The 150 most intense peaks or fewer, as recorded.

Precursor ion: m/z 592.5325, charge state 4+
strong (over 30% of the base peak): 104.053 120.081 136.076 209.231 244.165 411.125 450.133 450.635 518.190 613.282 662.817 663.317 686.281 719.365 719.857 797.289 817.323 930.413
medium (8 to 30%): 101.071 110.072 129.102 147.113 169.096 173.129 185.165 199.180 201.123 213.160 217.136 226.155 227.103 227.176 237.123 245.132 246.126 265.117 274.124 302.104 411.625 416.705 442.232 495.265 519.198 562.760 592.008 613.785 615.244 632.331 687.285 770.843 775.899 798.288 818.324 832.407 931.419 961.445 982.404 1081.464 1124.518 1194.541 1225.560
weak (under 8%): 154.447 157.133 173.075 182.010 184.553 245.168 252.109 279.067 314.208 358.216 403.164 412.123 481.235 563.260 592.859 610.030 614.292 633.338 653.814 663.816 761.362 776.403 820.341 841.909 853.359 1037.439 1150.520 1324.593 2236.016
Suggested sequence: C[+57.0215]LEDPAMLIVTYEAEHNHPK
Confidence: secure
Modifications: carbamidomethylation on C1
Molecular formula: C103H159N27O33S2
Calculated monoisotopic mass: 2366.1035 Da
Error: -1.1 ppm
Residues whose order the peaks leave open: C1-L2, N17-H18
Annotation:
mz,ion
662.817,y11++
817.323,b7
686.281,b6
244.165,y2
136.076,imm. Y
613.282,y10++
518.190,b4
719.365,y12++
104.053,imm. M
930.413,b8
663.317,y11++ M+1
613.785,y10++ M+1
562.760,y9++
129.102,y1-H2O
185.165,internal-IV-CO
237.123,internal-TY-CO
217.136,internal-ML-CO
615.244,b5
832.407,y7
199.180,internal-LI-CO
818.324,b7 M+1
961.445,y8
227.176,internal-LI
1124.518,y9
687.285,b6 M+1
110.072,imm. H
213.160,internal-IV
775.899,y13++
1225.560,y10
201.123,internal-VT
274.124,b2
246.126,a2
632.331,y5
245.132,internal-ML
147.113,y1
226.155,y2-H2O
265.117,internal-TY
519.198,b4 M+1
416.705,y7++
931.419,b8 M+1
173.129,internal-VT-CO
495.265,y4
169.096,internal-PA
776.403,y13++ M+1
403.164,b3
663.816,y11++ M+2
314.208,internal-IVT
563.260,y9++ M+1
633.338,y5 M+1
614.292,y10++ M+2
358.216,internal-MLI
761.362,y6
653.814,y11-H2O++
245.168,y2 M+1
481.235,y8++
252.109,internal-HN

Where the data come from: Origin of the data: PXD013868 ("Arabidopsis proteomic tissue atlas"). The sample was obtained from Arabidopsis thaliana. Sample details: strain: Columbia-0; genotype: wild type. Protease: trypsin. MS/MS on Q Exactive HF, fragmentation by HCD.